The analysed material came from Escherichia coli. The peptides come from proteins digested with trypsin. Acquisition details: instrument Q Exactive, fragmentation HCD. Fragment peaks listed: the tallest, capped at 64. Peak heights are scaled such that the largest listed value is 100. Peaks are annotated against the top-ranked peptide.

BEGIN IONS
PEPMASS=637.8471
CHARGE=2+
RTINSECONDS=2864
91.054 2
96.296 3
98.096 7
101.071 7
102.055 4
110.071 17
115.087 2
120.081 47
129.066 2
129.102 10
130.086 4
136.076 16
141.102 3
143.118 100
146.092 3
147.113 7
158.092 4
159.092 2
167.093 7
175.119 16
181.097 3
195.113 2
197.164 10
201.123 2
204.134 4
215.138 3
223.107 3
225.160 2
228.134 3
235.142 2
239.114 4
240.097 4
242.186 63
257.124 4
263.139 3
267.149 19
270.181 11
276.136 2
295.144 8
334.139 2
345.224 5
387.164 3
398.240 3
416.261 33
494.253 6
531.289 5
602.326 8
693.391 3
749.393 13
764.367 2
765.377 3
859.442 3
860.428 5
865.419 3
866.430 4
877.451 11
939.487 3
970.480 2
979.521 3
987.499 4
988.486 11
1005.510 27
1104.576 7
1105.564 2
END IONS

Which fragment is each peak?
101.071: imm(Q), 120.081: imm(F), 129.066: int. AG, 143.118: a1, 158.092: y1-17, 175.119: y1, 228.134: int. VQ, 242.186: a2, 257.124: int. QQ, 270.181: b2, 276.136: int. QF, 334.139: int. FAD, 345.224: y3, 398.240: b3, 416.261: y4, 494.253: y9-18^2, 531.289: y5, 602.326: y6, 749.393: y7, 860.428: y8-17, 877.451: y8, 988.486: y9-17, 1005.510: y9, 1104.576: y10

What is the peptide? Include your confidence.
[+57.0215]-LVQQFADAGIR, high, 85%

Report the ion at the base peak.
Peak m/z 143.118 -> a1: the first residue (L), charge 1+, minus CO.

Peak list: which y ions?
y1, y3, y4, y5, y6, y7, y8, y9 and y10.

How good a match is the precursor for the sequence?
Calculated m/z 637.8462 implies an error of +1.4 ppm.